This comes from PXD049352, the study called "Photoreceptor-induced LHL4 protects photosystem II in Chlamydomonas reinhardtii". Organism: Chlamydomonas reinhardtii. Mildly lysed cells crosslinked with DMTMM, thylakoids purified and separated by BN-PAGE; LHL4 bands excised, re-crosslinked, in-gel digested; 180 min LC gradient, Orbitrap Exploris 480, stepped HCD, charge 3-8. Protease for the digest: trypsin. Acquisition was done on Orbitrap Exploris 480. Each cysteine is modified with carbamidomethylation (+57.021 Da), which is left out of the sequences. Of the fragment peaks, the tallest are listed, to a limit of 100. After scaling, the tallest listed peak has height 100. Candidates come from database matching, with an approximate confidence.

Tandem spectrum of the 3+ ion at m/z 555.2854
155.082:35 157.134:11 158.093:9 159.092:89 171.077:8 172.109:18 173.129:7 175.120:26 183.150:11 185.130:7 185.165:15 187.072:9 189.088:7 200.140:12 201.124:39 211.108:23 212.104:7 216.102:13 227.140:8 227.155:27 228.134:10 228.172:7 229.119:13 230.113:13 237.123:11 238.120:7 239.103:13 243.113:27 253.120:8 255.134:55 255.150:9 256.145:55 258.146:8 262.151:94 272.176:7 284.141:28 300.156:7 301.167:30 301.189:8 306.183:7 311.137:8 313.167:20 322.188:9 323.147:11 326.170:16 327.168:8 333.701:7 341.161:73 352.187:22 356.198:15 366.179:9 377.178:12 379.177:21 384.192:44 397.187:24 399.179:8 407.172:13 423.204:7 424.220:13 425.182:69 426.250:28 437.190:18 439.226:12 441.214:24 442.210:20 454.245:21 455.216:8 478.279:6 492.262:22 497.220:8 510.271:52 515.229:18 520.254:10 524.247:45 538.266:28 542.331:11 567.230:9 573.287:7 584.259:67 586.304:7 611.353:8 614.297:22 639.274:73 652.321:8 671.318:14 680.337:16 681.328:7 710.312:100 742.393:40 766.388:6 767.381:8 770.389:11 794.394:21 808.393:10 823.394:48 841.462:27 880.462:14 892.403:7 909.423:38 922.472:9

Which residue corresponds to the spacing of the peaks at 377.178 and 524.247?
The distance between the peaks is 147.069, which fits the residue mass of phenylalanine (F), 147.068.

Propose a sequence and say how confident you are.
VKPGTAGMVLADFDSR - firm, 99%

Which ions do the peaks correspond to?
158.09 y1-NH3, 175.12 y1, 212.10 internal-GTA-H2O, 228.17 b2, 230.11 internal-GTA, 262.15 y2, 300.16 internal-LAD, 306.18 b7++, 311.14 y5-H2O++, 327.17 internal-PGTA, 377.18 y3, 515.23 internal-PGTAGM, 524.25 y4, 611.35 b7, 639.27 y5, 710.31 y6, 742.39 b8, 823.39 y7, 841.46 b9, 922.47 y8

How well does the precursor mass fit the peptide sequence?
m/z (calc) = 555.2873; error = -3.3 ppm.

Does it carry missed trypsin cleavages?
Zero missed sites.